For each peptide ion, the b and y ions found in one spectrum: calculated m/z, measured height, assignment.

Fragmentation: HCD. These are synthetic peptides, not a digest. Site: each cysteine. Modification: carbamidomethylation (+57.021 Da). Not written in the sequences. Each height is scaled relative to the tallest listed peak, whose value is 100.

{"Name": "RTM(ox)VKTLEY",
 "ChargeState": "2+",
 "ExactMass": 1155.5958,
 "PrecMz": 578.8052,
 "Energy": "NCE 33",
 "peak_list": [[182.081,72,"y1"],[311.124,34,"y2"],[316.681,7,"b5++"],[367.205,38,"b6++"],[405.191,22,"b3"],[423.747,46,"b7++"],[488.268,91,"b8++"],[504.260,100,"b4"],[632.355,99,"b5"],[653.350,12,"y5"],[733.403,51,"b6"],[846.487,69,"b7"],[975.529,12,"b8"]]}

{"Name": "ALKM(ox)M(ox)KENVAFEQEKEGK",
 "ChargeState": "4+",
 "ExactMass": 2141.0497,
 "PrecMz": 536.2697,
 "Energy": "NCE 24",
 "peak_list": [[147.113,30,"y1"],[185.128,19,"b2"],[204.134,51,"y2"],[240.129,7,"y6+++"],[333.177,7,"y3"],[359.690,13,"y6++"],[368.198,10,"b6++"],[432.720,14,"b7++"],[461.272,12,"y4"],[489.741,16,"b8++"],[497.746,21,"y8++"],[518.255,21,"b13+++"],[533.264,50,"y9++"],[539.275,28,"b9++"],[574.794,33,"b10++"],[582.798,14,"y10++"],[610.618,37,"y15+++"],[639.820,30,"y11++"],[646.982,75,"b16+++"],[648.328,20,"b11++"],[653.317,100,"y16+++"],[704.341,15,"y12++"],[712.849,20,"b12++"],[841.400,16,"b14++"]]}

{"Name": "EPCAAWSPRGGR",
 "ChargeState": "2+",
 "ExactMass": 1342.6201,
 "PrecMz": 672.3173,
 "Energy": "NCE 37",
 "peak_list": [[175.119,17,"y1"],[227.103,6,"b2"],[232.140,2,"y2"],[289.162,15,"y3"],[315.178,2,"y6++"],[387.133,6,"b3"],[408.217,5,"y7++"],[443.736,5,"y8++"],[458.170,2,"b4"],[479.254,7,"y9++"],[529.208,5,"b5"],[542.316,9,"y5"],[559.270,13,"y10++"],[607.796,100,"y11++"],[629.348,12,"y6"],[815.427,10,"y7"],[886.464,11,"y8"],[957.501,6,"y9"],[1117.532,5,"y10"],[1169.516,6,"b11"]]}

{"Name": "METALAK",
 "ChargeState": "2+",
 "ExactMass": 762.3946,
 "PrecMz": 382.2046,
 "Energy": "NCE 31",
 "peak_list": [[147.113,100,"y1"],[218.150,35,"y2"],[261.090,14,"b2"],[331.234,13,"y3"],[503.319,65,"y5"],[632.361,70,"y6"]]}